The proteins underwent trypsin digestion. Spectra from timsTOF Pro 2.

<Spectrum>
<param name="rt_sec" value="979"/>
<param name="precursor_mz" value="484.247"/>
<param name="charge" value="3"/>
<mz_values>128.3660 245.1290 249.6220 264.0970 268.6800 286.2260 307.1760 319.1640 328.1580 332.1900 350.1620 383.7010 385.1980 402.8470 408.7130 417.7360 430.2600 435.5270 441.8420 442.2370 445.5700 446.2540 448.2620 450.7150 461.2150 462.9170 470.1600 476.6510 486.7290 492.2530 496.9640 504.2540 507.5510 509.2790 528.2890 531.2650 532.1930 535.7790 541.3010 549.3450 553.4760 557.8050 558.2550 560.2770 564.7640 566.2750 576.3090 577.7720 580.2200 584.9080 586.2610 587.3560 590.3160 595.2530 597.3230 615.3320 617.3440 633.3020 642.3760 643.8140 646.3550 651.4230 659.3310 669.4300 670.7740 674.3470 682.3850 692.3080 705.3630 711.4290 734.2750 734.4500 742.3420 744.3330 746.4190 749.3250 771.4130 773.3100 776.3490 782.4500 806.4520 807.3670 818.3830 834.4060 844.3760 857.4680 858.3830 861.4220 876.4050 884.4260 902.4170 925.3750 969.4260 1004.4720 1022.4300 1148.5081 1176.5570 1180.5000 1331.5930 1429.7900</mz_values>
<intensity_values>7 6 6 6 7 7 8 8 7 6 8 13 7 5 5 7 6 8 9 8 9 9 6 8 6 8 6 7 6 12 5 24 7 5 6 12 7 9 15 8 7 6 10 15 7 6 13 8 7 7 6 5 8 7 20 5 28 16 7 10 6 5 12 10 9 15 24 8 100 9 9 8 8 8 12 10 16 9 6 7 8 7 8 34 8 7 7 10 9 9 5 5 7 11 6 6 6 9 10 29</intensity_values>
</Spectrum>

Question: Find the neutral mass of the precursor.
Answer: By the relation M = (m/z − 1.00728) × 3, M is 1449.719 Da.

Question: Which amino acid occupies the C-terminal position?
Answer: R (arginine).

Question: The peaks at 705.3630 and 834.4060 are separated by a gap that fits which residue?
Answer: The spacing comes out at 129.0430. That corresponds to glutamate (E), residue mass 129.0426.

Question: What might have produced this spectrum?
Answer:
- RM(ox)SLIEEEGSKR: 0.99

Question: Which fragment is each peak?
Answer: 462.9170 (prec-64^3), 504.2540 (b4), 576.3090 (y5), 617.3440 (b5), 682.3850 (b6-64), 705.3630 (y6), 834.4060 (y7), 1004.4720 (b8), 1148.5081 (b10)

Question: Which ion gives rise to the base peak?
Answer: The peak at m/z 705.3630 is y6: the last 6 residues (EEGSKR), charge 1+.

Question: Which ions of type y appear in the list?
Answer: y5, y6 and y7.

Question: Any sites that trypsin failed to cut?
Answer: missed=2; after R1 and K11.

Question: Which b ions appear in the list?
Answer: b4, b5, b8 and b10.